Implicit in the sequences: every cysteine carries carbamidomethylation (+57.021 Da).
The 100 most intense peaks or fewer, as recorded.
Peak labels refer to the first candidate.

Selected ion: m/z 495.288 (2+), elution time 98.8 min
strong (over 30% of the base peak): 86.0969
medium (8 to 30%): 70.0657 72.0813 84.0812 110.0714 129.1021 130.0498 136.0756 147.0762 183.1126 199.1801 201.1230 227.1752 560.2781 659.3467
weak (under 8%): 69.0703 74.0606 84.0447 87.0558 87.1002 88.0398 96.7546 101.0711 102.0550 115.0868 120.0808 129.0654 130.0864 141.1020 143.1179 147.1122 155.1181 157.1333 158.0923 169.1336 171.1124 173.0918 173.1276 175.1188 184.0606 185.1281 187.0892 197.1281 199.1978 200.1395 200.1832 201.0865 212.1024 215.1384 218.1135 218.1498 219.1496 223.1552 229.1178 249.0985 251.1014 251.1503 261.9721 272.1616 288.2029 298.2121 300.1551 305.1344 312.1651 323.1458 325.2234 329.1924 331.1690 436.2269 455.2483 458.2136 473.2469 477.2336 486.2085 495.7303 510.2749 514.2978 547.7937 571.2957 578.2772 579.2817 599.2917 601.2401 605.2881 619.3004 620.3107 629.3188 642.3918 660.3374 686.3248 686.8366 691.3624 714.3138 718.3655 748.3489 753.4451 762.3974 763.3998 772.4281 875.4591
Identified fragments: 74.06 imm(T) | 84.08 imm(K-NH3) | 86.10 imm(L/I) | 87.10 imm(L/I)+i | 88.04 imm(D) | 129.10 y1-H2O | 130.09 y1-NH3 | 147.11 y1 | 157.13 internal-IA-CO | 185.13 internal-IA | 197.13 internal-LT-H2O | 199.18 a2 | 200.14 y2-H2O | 200.18 a2+i | 201.12 y2-NH3 | 215.14 internal-LT | 218.15 y2 | 227.18 b2 | 272.16 internal-LTG | 298.21 b3 | 477.23 y5 | 578.28 y6 | 579.28 y6+i | 691.36 y7 | 762.40 y8 | 763.40 y8+i
Sequence: IIALTGSDAK with an M+1 precursor
Chance of being right: 85%
Competing matches: DMLISVIAK (10%)
Modifications: none | Formula: C43H77N11O15 | Calculated monoisotopic mass: 987.5601 Da | Bonds covered: 6 of 9 | Measured neutral mass: 988.561 Da (M+1 peak)
Probably mixed in: LDYGQHIVSGSPGR [z=3] - 175.12 y1 | 229.12 b2 | 329.19 y3 | 473.25 y5 | 560.28 y6 | 659.35 y7 | 772.43 y8

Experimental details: Species: Trichoplax sp. H2. Sample details: material: whole animals. Enzymatic digestion was performed using trypsin. The instrument in this experiment was Q Exactive; ions were fragmented by HCD.